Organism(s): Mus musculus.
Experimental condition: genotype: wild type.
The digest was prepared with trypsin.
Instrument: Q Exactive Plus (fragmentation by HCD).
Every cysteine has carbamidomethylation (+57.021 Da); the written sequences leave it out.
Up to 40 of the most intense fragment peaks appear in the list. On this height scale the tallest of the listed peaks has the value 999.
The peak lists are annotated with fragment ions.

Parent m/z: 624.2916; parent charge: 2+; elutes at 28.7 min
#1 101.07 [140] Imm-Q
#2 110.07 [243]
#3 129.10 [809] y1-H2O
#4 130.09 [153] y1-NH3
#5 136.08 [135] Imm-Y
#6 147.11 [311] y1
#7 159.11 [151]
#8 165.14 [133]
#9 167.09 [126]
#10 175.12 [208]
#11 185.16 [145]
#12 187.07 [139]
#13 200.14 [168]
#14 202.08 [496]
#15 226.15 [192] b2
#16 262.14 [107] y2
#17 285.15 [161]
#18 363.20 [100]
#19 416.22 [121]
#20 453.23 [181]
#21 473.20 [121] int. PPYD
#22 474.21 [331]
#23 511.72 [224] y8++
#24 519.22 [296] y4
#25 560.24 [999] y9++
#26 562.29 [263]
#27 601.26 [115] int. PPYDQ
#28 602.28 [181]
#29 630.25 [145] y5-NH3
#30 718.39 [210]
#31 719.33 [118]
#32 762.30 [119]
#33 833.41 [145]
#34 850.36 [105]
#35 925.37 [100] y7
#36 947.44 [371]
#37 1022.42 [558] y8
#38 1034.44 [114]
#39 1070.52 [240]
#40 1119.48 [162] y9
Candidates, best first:
- KPPYDQPCDK [confident]
Modifications: only the fixed ones | Theoretical neutral mass: 1246.5652 Da | Intensity explained: 50% | Bonds covered: 6 of 9 | Protein's organism: Mus musculus | Residues the ladder does not order: Y4-Q6, P7-C8
Apparently also in the isolation window: SNVNDGVAQSTR [z=2] - 175.12: y1, 202.08: b2, 363.20: y3, 562.29: y5, 718.39: y7, 833.41: y8